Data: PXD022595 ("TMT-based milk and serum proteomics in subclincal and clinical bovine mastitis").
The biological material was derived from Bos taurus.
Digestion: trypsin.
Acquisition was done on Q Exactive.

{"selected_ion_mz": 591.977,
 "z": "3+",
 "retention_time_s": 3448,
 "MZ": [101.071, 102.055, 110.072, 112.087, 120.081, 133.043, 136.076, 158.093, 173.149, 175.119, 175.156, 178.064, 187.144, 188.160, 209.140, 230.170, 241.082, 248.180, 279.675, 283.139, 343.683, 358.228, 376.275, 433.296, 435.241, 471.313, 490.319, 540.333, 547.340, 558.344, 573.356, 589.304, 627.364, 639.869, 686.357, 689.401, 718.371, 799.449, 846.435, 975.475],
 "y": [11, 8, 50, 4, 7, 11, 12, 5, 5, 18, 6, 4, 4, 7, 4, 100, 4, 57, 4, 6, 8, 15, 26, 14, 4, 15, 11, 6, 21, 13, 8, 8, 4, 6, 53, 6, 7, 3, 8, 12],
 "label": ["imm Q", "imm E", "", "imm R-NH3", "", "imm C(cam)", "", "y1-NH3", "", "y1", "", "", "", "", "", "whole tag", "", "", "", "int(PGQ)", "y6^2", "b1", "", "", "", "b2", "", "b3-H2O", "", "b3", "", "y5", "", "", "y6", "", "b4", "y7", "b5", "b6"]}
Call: [TMT6plex]-QISC[Carbamidomethyl]QEIPGQQTR [almost certain]
Theoretical neutral mass: 1772.9042 Da; Intensity explained: 54%; Bonds covered: 9 of 12; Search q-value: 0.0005; Protein: Complement factor properdin (CFP, Q17QC8); Position in protein: 334-346; Neutral mass: 1772.909 Da; Order taken from the database: G9-T12